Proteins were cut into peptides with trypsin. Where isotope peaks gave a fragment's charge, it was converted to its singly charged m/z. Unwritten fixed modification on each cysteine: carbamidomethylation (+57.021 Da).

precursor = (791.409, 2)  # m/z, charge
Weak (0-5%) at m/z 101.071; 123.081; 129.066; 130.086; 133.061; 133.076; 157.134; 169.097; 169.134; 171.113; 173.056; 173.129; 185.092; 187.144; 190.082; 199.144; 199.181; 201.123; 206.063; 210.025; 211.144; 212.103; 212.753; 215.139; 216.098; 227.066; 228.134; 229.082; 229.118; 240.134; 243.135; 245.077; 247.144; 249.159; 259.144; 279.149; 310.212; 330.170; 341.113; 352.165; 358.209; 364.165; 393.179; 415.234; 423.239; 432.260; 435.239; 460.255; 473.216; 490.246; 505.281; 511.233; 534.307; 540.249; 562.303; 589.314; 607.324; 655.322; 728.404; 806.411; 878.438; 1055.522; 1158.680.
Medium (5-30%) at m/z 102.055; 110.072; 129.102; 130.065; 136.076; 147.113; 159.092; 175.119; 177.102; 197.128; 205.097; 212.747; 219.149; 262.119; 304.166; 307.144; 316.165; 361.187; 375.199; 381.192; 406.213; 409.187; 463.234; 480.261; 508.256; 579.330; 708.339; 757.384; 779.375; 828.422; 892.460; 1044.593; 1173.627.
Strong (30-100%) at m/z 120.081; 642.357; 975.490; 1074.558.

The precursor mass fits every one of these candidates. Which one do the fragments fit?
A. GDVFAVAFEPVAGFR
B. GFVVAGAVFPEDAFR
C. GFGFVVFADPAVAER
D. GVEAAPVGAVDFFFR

Answer: C
b and y ion matches: 2 for A, 5 for B, 13 for C and 1 for D.

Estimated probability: 99%
Assignments:
Imm-E 102.055
Imm-F 120.081
PA internal 169.097
AV internal 171.113
y1 175.119
a2 177.102
VV internal 199.144
b2 205.097
FV-CO internal 219.149
FV internal 247.144
b3 262.119
GFV internal 304.166
FGF internal 352.165
y3 375.199
a4 381.192
b4 409.187
a5 480.261
b5-H2O 490.246
b5 508.256
a6 579.330
b6-H2O 589.314
b6 607.324
y6 642.357
y7 757.384
y8 828.422
y9 975.490
y10 1074.558
y11 1173.627